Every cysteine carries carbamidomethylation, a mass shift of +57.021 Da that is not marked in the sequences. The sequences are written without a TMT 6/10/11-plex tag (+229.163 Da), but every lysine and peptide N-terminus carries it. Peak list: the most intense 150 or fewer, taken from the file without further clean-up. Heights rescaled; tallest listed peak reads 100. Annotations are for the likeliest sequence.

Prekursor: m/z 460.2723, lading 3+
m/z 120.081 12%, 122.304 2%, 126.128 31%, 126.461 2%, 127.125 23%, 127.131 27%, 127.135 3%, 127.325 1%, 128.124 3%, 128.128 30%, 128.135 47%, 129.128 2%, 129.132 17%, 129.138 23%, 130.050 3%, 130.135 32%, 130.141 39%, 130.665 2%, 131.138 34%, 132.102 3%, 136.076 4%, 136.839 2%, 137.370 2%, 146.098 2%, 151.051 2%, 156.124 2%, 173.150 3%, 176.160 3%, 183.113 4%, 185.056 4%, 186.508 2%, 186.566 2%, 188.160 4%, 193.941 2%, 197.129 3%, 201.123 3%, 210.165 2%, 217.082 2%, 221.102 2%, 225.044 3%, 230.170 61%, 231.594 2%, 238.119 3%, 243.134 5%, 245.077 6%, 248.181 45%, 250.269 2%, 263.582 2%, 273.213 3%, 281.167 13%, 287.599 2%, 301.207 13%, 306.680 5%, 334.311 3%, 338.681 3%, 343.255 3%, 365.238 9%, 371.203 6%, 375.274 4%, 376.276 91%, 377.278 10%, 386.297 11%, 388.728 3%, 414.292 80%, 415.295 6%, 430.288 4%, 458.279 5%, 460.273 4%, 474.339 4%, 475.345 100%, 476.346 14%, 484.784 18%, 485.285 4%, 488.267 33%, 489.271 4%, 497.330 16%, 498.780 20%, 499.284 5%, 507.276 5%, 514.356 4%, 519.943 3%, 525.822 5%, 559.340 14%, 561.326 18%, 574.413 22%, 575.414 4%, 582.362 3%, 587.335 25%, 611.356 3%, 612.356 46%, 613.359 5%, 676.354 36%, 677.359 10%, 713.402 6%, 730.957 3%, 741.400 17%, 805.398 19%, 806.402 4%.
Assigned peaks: y1 = 376.276; y2 = 475.345; y3 = 574.413; b1 = 301.207; b2 = 414.292; b3 = 561.326; b4 = 676.354; b5 = 805.398; b3-64 = 497.330; b4-64 = 612.356; b5-64 = 741.400; a1 = 273.213; a2 = 386.297; p^3+ = 460.273; internal DE-28 = 217.082; internal DE = 245.077; cleaved tag = 230.170; reporter = 126.128; reporter = 127.125; reporter = 127.131; reporter = 127.135; reporter = 128.124; reporter = 128.128; reporter = 128.135; reporter = 129.128; reporter = 129.132; reporter = 129.138; reporter = 130.135; reporter = 130.141; reporter = 131.138; y1 isotope = 377.278; b2 isotope = 415.295; y2 isotope = 476.346; y3 isotope = 575.414; b4-64 isotope = 613.359; b4 isotope = 677.359; b5 isotope = 806.402
Best hit: ALM(+15.99)DEVVK, probability 0.99
Mods: oxidation on M3
Cleavages seen: 7 of 7
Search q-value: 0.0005
Organism: Homo sapiens
Precursor neutral mass: 1377.795 Da
Residues whose order the peaks leave open: none

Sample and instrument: Species: Homo sapiens. Recorded for this sample: material: lung tissue; clinical group: never-smoker lung adenocarcinoma without EGFR or ALK alteration; extract: tryptic peptides, high-pH reversed-phase fraction, global proteome; fraction: 12. Peptides were produced with trypsin as the protease. Measured on Q Exactive (HCD).